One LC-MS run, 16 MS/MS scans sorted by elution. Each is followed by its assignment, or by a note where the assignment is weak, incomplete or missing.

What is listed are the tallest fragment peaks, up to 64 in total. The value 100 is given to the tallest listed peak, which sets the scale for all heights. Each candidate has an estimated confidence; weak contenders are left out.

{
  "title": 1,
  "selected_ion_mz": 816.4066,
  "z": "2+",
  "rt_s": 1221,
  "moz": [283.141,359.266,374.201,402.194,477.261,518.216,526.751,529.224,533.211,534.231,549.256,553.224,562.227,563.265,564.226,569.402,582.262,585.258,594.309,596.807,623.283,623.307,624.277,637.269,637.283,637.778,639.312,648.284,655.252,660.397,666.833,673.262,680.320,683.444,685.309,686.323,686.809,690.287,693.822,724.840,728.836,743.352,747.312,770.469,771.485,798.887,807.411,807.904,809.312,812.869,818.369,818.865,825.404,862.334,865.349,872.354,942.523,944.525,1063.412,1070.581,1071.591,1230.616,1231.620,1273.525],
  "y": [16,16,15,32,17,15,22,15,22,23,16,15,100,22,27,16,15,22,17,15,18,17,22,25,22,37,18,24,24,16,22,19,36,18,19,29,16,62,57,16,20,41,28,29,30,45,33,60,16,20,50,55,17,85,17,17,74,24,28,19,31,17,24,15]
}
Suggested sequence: unidentified

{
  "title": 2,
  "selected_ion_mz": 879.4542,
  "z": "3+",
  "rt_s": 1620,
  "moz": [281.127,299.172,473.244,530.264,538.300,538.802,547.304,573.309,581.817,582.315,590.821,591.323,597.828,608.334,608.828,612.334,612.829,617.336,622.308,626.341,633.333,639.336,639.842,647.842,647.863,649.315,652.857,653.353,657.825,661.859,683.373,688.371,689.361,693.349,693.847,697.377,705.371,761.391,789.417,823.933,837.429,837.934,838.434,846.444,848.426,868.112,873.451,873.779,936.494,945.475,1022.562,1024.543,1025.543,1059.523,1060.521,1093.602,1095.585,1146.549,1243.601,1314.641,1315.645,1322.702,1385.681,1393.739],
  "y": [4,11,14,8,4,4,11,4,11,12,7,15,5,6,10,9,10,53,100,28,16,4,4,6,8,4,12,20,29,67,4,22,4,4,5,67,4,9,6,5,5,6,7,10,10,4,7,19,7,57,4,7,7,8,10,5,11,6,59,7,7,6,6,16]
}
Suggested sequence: QAPTKPQAGSAAAAAAPSNPSGAASAQTR as its M+1 isotope (prob. 90%)
PTMs: none
Fragment assignments:
473.24 → y10^2+
530.26 → y11^2+
622.31 → y13^2+
633.33 → y6
649.32 → y14-NH3^2+
657.83 → y14^2+
693.35 → y15^2+
693.85 → y15^2+ iso1
761.39 → y8
837.43 → b19-NH3^2+
837.93 → b19-NH3^2+ iso1
838.43 → b19-NH3^2+ iso2
848.43 → y9
945.48 → y10
1059.52 → y11
1060.52 → y11 iso1
1146.55 → y12
1243.60 → y13
1314.64 → y14
1315.65 → y14 iso1
1385.68 → y15

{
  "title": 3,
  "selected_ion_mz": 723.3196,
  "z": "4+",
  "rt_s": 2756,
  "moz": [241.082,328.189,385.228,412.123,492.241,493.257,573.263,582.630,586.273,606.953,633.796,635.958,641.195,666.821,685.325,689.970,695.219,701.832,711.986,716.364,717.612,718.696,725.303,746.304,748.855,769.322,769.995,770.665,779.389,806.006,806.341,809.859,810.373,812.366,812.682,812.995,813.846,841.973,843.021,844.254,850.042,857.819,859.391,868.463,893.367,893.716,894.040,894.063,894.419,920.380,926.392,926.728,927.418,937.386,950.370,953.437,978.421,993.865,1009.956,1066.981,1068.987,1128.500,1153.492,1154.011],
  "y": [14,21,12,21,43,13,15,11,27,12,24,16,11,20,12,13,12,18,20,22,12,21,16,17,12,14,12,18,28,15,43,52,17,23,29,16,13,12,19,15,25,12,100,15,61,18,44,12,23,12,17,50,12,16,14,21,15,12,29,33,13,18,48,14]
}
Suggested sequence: IVDEENGDGGWVDTHHYADSTVTESR as its M+1 isotope (prob. 45%); alternatively IVDEEN[Deamidated]GDGGWVDTHHYADSTVTESR (prob. 45%)
Either deamidation, or the instrument picked a heavier isotope.
Fragment assignments (best match):
328.19 → b3
492.24 → y4
573.26 → y15^3+
586.27 → b5
701.83 → y12^2+
779.39 → y7
809.86 → y14^2+
859.39 → y15^2+
894.42 → y8
1066.98 → y19^2+

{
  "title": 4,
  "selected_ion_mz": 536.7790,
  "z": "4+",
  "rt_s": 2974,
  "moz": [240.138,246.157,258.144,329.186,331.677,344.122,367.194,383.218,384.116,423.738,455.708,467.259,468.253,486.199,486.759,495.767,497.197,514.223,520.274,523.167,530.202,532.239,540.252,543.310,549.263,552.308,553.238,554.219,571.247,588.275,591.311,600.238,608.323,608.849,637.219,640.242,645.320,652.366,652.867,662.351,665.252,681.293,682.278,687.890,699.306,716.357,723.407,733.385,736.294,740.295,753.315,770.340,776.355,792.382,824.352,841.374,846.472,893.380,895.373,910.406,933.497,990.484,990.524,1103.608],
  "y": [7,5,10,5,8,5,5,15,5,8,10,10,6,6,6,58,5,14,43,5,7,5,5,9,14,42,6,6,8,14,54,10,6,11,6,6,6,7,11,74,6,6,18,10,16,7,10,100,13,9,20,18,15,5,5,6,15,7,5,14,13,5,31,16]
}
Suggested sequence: no confident match

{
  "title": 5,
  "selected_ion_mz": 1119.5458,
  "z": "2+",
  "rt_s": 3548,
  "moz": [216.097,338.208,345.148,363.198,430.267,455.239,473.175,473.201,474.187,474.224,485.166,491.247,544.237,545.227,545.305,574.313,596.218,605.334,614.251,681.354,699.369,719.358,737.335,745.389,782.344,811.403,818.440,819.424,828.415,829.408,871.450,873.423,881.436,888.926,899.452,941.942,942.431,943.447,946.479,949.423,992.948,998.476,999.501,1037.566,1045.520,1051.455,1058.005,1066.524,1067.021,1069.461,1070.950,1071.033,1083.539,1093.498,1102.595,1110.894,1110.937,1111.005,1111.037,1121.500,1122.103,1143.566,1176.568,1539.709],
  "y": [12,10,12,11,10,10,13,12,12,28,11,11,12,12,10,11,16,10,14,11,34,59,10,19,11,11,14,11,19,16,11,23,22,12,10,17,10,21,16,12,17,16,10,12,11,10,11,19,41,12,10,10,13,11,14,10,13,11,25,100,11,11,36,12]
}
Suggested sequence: unidentified

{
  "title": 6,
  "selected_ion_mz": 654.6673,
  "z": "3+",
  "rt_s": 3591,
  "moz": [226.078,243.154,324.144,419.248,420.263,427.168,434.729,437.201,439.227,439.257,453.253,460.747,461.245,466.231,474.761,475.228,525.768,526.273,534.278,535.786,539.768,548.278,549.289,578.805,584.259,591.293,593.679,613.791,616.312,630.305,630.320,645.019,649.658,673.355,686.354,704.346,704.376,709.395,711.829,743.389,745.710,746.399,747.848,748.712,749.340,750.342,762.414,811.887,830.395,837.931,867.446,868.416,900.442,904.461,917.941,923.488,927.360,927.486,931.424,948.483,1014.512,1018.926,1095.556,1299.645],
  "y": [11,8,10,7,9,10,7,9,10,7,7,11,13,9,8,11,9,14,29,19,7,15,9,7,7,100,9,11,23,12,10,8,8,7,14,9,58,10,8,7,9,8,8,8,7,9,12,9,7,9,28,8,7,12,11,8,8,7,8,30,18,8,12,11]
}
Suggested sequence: KYEGK[Carbamidomethyl]VDAFYIGDMLR (prob. 45%); alternatively K[Carbamidomethyl]YEGKVDAFYIGDMLR (prob. 25%)
Positional isomers that this scan does not fully resolve.
Fragment assignments (best match):
419.25 → y3
439.23 → b7^2+
466.23 → b8-NH3^2+
534.28 → y4
539.77 → b9-NH3^2+
548.28 → b9^2+
591.29 → y5
686.35 → b11^2+
704.38 → y6
762.41 → b6
867.45 → y7
948.48 → b8
1014.51 → y8
1095.56 → b9
1299.65 → y11

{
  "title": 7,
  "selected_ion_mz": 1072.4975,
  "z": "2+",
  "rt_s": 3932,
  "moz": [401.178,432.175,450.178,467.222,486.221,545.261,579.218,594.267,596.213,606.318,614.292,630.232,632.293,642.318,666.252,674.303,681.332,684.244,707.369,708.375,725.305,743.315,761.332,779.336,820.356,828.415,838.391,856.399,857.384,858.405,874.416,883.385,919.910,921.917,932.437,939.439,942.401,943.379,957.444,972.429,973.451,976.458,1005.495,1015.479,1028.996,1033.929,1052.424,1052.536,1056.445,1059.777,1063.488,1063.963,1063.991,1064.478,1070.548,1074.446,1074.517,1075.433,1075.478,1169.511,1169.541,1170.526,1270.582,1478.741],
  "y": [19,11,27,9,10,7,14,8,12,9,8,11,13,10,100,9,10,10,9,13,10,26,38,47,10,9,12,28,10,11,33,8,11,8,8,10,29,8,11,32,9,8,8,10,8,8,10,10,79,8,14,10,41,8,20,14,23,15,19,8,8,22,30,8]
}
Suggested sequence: SISSNE[Methyl]EITINYLSEC[Carbamidomethyl]DR (prob. 50%)
Fragment assignments:
432.18 → internal-SSNE[Methyl]
450.18 → y3
579.22 → y4
632.29 → b6
666.25 → y5
743.32 → b7-H2O
761.33 → b7
779.34 → y6
856.40 → b8-H2O
857.38 → b8-NH3
874.42 → b8
919.91 → y15-H2O^2+
942.40 → y7
972.43 → y16^2+
1056.45 → y8
1063.49 → precursor-H2O^2+
1063.99 → precursor-NH3^2+
1070.55 → b10-H2O
1270.58 → y10
1478.74 → b13

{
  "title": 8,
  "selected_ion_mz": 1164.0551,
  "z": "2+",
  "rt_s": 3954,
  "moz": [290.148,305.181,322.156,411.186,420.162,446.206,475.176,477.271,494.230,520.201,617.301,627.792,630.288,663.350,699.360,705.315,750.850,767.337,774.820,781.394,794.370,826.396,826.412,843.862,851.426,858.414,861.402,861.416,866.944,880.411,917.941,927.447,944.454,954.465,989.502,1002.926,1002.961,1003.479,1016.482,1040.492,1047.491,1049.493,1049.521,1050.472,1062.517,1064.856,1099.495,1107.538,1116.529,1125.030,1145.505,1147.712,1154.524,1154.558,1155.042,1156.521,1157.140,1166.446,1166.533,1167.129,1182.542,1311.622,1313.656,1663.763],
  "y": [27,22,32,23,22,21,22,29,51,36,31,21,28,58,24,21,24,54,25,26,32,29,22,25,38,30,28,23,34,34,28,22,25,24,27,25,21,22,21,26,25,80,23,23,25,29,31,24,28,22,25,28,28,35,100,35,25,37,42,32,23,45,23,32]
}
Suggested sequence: IDYTTGDLHENLQYWTAASK as its M+1 isotope (prob. 85%)
PTMs: none
Fragment assignments:
305.18 → y3
477.27 → y5
630.29 → b11^2+
663.35 → y6
750.85 → b13^2+
826.41 → y7
858.41 → y15-NH3^2+
861.40 → b8-H2O
954.47 → y8
1002.96 → b17-NH3^2+
1016.48 → b9
1040.49 → y18-H2O^2+
1049.49 → y18^2+
1049.52 → y9-H2O
1145.51 → b10
1154.56 → precursor-H2O^2+
1155.04 → precursor-NH3^2+
1663.76 → b14

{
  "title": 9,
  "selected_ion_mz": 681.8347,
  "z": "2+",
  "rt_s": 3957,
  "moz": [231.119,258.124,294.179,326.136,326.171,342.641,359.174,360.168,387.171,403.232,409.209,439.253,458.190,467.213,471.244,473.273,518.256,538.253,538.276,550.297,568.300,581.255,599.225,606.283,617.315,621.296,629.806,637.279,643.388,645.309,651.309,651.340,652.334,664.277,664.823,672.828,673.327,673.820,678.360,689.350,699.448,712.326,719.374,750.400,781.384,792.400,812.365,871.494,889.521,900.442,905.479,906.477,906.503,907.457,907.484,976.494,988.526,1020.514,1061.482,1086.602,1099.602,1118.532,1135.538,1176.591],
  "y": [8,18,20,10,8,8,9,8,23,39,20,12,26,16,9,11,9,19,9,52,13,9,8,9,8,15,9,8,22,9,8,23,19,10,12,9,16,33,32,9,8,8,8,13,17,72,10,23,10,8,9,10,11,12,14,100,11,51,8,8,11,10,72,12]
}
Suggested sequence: unidentified

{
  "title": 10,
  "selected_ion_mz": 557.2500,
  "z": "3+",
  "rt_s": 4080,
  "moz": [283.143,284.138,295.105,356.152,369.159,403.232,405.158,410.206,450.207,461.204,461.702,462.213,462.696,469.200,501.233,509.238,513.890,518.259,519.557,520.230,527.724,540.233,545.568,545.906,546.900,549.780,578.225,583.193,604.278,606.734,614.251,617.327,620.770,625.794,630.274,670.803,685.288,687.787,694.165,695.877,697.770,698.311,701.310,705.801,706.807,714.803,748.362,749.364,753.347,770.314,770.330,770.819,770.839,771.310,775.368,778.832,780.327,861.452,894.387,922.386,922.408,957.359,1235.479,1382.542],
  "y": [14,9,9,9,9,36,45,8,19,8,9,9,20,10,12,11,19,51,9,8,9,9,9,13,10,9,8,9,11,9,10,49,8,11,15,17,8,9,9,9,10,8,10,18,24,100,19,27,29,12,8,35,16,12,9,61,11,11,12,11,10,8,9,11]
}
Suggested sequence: LQGEVEDLMVDVER with a calcium ion in place of two protons (+37.947 Da) (unlocalised) (prob. 90%)
Fragment assignments:
403.23 → y3
410.21 → b4-H2O
501.23 → y4-NH3
518.26 → y4
519.56 → y13^3+
617.33 → y5
705.80 → y12-H2O^2+
714.80 → y12^2+
748.36 → y6
770.31 → y13-NH3^2+
778.83 → y13^2+
861.45 → y7
894.39 → a8
922.39 → b8

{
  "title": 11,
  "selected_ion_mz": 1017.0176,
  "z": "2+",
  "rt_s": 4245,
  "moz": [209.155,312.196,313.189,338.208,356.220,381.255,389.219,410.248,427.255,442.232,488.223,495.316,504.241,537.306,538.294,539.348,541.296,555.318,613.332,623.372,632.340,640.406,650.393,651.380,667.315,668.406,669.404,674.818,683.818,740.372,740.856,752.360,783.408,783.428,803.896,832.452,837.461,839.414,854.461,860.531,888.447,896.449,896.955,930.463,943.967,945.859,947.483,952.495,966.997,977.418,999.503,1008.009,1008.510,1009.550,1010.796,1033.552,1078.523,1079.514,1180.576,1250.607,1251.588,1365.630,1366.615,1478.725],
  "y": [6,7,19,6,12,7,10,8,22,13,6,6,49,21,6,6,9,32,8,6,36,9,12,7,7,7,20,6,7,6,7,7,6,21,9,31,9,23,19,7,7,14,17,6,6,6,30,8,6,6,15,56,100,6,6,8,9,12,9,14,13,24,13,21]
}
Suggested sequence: ELLAQLDATMD[Methyl]SVKDNQK (prob. 40%); alternatively ELLAQLDATMDSVK[Methyl]DNQK (prob. 20%)
Positional isomers that this scan does not fully resolve.
Fragment assignments (best match):
313.19 → internal-LAQ
338.21 → b3-H2O
356.22 → b3
389.22 → y3
427.26 → b4
504.24 → y4
537.31 → b5-H2O
538.29 → b5-NH3
555.32 → b5
632.34 → y5
640.41 → a6
650.39 → b6-H2O
651.38 → b6-NH3
668.41 → b6
674.82 → y12-NH3^2+
783.43 → b7
803.90 → y14^2+
839.41 → y15^2+
854.46 → b8
930.46 → y8-NH3
943.97 → b17^2+
947.48 → y8
952.50 → y17^2+
1008.01 → precursor-H2O^2+
1008.51 → precursor-NH3^2+
1078.52 → y9
1250.61 → y11
1365.63 → y12
1478.73 → y13

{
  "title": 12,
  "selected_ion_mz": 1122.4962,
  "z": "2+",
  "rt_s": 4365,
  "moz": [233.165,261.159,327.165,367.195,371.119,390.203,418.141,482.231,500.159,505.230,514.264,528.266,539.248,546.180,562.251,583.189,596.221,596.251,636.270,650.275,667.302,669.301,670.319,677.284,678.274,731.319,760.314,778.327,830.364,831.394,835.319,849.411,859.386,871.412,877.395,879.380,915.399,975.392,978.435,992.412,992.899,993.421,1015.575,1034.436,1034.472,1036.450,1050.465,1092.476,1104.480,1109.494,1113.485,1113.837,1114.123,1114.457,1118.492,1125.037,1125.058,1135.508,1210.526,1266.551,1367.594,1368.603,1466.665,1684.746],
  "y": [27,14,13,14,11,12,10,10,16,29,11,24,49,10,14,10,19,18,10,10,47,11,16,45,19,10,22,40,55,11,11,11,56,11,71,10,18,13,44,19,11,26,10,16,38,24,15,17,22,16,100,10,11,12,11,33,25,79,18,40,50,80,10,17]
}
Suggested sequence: FLEDGDTVTM[Oxidation]TGFYQGN[Deamidated]GFK (prob. 60%); alternatively FLEDGDTVTM[Oxidation]TGFYQ[Deamidated]GNGFK (prob. 20%)
Positional isomers that this scan does not fully resolve.
Fragment assignments (best match):
233.17 → a2
261.16 → b2
390.20 → b3
505.23 → b4
562.25 → b5
677.28 → b6
760.31 → b7-H2O
778.33 → b7
859.39 → b8-H2O
877.40 → b8
978.44 → b9
992.41 → y18^2+
1113.49 → precursor-H2O^2+
1266.55 → y11
1367.59 → y12
1368.60 → y12 iso1
1466.67 → y13

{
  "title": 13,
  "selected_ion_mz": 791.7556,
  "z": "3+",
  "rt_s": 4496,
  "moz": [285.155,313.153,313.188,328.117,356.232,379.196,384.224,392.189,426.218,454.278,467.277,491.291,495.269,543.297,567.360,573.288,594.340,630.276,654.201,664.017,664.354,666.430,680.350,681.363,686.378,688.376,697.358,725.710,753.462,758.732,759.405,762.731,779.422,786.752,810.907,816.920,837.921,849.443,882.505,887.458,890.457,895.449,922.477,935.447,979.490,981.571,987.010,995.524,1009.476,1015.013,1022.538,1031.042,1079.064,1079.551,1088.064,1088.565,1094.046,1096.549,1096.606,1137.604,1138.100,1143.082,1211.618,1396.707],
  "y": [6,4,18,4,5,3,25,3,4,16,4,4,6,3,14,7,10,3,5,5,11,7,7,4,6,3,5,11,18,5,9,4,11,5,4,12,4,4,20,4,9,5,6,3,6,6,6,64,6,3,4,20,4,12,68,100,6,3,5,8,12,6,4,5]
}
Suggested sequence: none found

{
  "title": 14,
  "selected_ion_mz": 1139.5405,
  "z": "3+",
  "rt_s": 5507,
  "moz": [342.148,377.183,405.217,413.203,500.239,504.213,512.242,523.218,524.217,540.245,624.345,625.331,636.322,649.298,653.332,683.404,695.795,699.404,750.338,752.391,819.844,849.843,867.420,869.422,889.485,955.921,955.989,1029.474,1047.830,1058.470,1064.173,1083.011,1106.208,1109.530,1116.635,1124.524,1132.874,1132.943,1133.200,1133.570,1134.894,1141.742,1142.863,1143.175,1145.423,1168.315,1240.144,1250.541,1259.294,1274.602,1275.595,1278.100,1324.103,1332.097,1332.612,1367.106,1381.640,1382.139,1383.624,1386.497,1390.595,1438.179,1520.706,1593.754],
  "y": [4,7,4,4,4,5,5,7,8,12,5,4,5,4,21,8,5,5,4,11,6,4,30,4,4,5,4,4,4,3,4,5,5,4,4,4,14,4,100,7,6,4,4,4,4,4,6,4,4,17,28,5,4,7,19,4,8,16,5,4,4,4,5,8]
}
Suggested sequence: QTFYLVDPTVDIIRDTFDHC[Carbamidomethyl]DITQMNEK as its M+2 isotope (prob. 90%)
PTMs: carbamidomethylation on C20
Fragment assignments:
377.18 → b3
413.20 → internal-VDPT
504.21 → y4-NH3
523.22 → b4-NH3
524.22 → b4-NH3 iso1
540.25 → b4
625.33 → a5
649.30 → y5
653.33 → b5
695.80 → y11^2+
750.34 → y6
752.39 → b6
819.84 → y13^2+
867.42 → b7
1132.87 → precursor-H2O^3+
1133.20 → precursor-NH3^3+
1274.60 → y21^2+
1324.10 → b22-H2O^2+
1332.10 → y22^2+
1381.64 → y23^2+
1382.14 → y23^2+ iso1
1390.60 → y11
1438.18 → y24^2+

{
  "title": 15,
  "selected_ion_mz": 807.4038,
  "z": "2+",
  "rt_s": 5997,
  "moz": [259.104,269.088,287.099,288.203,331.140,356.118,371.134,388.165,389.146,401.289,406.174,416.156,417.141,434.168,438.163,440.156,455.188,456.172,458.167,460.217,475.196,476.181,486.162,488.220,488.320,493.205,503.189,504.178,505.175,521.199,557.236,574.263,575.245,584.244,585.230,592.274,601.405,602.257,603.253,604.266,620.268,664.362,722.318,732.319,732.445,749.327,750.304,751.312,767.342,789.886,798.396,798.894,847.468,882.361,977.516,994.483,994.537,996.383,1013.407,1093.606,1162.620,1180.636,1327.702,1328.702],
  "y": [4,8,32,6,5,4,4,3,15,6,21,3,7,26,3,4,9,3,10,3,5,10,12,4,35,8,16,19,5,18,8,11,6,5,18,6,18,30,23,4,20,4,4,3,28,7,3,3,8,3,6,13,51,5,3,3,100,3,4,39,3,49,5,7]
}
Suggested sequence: N[Deamidated]GNFSVFDMISILR (prob. 85%); alternatively NGN[Deamidated]FSVFDMISILR (prob. 10%)
Positional isomers that this scan does not fully resolve.
PTMs: deamidation on N1
Fragment assignments (best match):
259.10 → a3
269.09 → b3-H2O
287.10 → b3
288.20 → y2
401.29 → y3
406.17 → a4
416.16 → b4-H2O
417.14 → b4-NH3
434.17 → b4
488.32 → y4
493.21 → a5
503.19 → b5-H2O
504.18 → b5-NH3
521.20 → b5
592.27 → a6
601.41 → y5
602.26 → b6-H2O
603.25 → b6-NH3
620.27 → b6
664.36 → y11^2+
732.45 → y6
749.33 → b7-H2O
750.30 → b7-NH3
767.34 → b7
798.40 → precursor-H2O^2+
798.89 → precursor-NH3^2+
847.47 → y7
882.36 → b8
977.52 → y8-NH3
994.54 → y8
996.38 → b9-NH3
1013.41 → b9
1093.61 → y9
1162.62 → y10-H2O
1180.64 → y10
1327.70 → y11
1328.70 → y11 iso1

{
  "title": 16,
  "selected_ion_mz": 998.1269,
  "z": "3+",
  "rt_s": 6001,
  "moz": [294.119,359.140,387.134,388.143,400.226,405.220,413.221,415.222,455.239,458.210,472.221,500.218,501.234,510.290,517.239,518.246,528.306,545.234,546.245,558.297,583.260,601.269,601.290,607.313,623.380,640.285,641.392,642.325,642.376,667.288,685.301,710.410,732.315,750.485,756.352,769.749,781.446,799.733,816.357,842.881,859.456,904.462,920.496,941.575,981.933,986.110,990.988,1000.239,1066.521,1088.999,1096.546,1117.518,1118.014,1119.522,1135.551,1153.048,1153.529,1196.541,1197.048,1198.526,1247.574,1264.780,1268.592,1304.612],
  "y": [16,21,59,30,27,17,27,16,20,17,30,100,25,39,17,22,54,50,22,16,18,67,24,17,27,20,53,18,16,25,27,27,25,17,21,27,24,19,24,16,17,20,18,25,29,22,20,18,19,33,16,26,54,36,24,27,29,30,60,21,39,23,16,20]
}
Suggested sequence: C[Pyro-carbamidomethyl]GSVITSAGITFAGASYHAAC[Carbamidomethyl]FLC[Carbamidomethyl]VTC[Carbamidomethyl]K (prob. 35%)
Fragment assignments:
359.14 → a4
387.13 → b4
472.22 → a5
500.22 → b5
583.26 → b6-H2O
601.27 → b6
667.29 → y5
816.36 → b9
981.93 → y17^2+
1089.00 → y19^2+
1117.52 → y20^2+
1118.01 → y20^2+ iso1
1153.05 → y21^2+
1196.54 → y22^2+
1197.05 → y22^2+ iso1

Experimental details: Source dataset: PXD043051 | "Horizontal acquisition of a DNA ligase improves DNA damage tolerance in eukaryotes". The sample originates from Adineta vaga. Sample conditions: material: whole animal soluble protein extract. The sample was digested using trypsin. Data were collected on timsTOF Pro.